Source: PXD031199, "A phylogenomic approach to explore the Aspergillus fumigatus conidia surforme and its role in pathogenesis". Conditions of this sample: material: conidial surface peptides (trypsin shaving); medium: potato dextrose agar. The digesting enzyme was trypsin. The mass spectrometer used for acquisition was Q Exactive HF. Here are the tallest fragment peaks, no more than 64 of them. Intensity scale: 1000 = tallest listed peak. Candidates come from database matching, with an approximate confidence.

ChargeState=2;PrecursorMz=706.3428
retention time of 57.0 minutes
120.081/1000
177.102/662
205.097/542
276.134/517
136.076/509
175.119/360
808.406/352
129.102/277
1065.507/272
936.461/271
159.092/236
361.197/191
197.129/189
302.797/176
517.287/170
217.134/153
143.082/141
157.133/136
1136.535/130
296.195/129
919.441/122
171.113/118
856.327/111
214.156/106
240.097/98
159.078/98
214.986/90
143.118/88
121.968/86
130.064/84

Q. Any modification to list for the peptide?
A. No modification to report.

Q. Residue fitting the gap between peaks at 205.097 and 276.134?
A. The separation is 71.037, consistent with alanine (A) at residue mass 71.037.

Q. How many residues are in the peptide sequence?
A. 13 residues long.

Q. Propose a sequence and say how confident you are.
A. GFAAEQGSFGVWR
Estimated probability: 0.99

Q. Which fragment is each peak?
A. 120.08 [imm F]; 143.08 [internal-AA]; 159.09 [imm W]; 175.12 [y_1]; 177.10 [a_2]; 205.10 [b_2]; 276.13 [b_3]; 361.20 [y_2]; 517.29 [y_4]; 808.41 [y_7]; 919.44 [y_8-NH3]; 936.46 [y_8]; 1065.51 [y_9]; 1136.54 [y_10]

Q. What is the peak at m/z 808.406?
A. The signal at m/z 808.406 corresponds to y_7, namely the last 7 residues (GSFGVWR), charge 1+.

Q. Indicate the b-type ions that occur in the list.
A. b2 and b3.

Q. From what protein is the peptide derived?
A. SMP-30/Gluconolactonase/LRE-like region domain-containing protein (IFM46972_03115, A0A8H3NC31, Aspergillus udagawae), residues 126 to 138 (other genes whose proteins hold it: 3).